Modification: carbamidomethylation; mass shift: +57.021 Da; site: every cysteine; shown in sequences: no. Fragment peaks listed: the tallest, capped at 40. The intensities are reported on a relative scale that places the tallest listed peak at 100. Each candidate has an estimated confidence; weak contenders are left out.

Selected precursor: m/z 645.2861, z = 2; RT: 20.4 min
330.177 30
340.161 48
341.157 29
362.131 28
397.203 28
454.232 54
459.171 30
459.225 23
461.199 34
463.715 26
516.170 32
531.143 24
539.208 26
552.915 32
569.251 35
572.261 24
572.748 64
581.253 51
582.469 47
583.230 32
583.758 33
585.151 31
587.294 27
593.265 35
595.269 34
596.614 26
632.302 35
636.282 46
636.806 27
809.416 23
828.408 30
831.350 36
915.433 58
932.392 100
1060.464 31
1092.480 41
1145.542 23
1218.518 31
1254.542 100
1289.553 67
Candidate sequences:
1) AGTQTDFDGKYS | very strong
Modifications: none; Chemical formula: C55H80N14O22; Theoretical neutral mass: 1288.5572 Da; Error: +0.4 ppm; Intensity explained: 44%; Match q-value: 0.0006; Protein: SusC-like TonB-dependent receptor (Fjoh_0403, A5FMY7)
Matched peaks:
330.177 30 unknown
340.161 48 b4-H2O
341.157 29 unknown
362.131 28 unknown
397.203 28 y3
454.232 54 y4
459.171 30 unknown
459.225 23 b5
461.199 34 unknown
463.715 26 unknown
516.170 32 unknown
531.143 24 unknown
539.208 26 unknown
552.915 32 unknown
569.251 35 y5
572.261 24 y10-H2O 2+
572.748 64 y10-NH3 2+
581.253 51 y10 2+
582.469 47 unknown
583.230 32 unknown
583.758 33 b11-H2O 2+
585.151 31 unknown
587.294 27 unknown
593.265 35 unknown
595.269 34 unknown
596.614 26 unknown
632.302 35 unknown
636.282 46 p-H2O 2+
636.806 27 unknown
809.416 23 unknown
828.408 30 unknown
831.350 36 y7
915.433 58 unknown
932.392 100 y8
1060.464 31 y9
1092.480 41 unknown
1145.542 23 unknown
1218.518 31 y11
1254.542 100 unknown
1289.553 67 p

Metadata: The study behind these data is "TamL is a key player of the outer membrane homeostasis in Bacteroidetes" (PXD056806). Species: Flavobacterium johnsoniae. Sample conditions: medium: CYE medium. Proteins were digested with trypsin. Acquisition was done on timsTOF Pro.